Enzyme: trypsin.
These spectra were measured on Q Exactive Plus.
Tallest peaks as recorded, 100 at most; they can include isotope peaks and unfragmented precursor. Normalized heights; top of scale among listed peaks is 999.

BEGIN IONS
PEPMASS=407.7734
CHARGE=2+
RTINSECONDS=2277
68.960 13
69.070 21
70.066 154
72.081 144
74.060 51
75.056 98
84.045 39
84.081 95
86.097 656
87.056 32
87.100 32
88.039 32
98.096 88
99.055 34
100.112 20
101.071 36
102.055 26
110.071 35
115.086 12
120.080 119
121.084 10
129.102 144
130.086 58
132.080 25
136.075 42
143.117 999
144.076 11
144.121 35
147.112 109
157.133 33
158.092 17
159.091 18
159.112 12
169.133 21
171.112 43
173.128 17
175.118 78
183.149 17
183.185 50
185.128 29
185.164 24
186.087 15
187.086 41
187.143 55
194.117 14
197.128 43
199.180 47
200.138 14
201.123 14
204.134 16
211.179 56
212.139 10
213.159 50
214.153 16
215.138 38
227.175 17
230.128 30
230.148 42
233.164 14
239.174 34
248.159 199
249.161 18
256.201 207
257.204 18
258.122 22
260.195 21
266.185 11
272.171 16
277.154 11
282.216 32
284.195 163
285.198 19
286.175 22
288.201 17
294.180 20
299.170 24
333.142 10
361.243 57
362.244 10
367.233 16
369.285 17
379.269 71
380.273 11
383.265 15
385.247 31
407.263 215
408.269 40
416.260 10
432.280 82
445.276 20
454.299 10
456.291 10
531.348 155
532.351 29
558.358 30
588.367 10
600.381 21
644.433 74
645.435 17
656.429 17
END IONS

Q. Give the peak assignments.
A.
| m/z | ion |
|---|---|
| 147.112 | y1 |
| 248.159 | y2 |
| 361.243 | y3 |
| 531.348 | y5 |
| 644.433 | y6 |
| 171.112 | b1 |
| 284.195 | b2 |
| 454.299 | b4 |
| 129.102 | y1-H2O |
| 130.086 | y1-NH3 |
| 230.148 | y2-H2O |
| 266.185 | b2-H2O |
| 143.117 | a1 |
| 256.201 | a2 |
| 157.133 | int. LA-CO |
| 185.128 | int. LA |
| 185.164 | int. VL-CO |
| 187.143 | int. LT-CO |
| 197.128 | int. LT-H2O |
| 213.159 | int. VL |
| 215.138 | int. LT |
| 72.081 | Imm-V |
| 74.060 | Imm-T |
| 84.081 | Imm-K-NH3 |
| 86.097 | Imm-L/I |
| 87.100 | Imm-L/I+i |
| 144.121 | a1+i |
| 249.161 | y2+i |
| 257.204 | a2+i |
| 285.198 | b2+i |
| 362.244 | y3+i |
| 532.351 | y5+i |
| 645.435 | y6+i |

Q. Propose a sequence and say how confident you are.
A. [Carbamidomethyl]-LLAVLTK [0.85]; else none of these [0.15]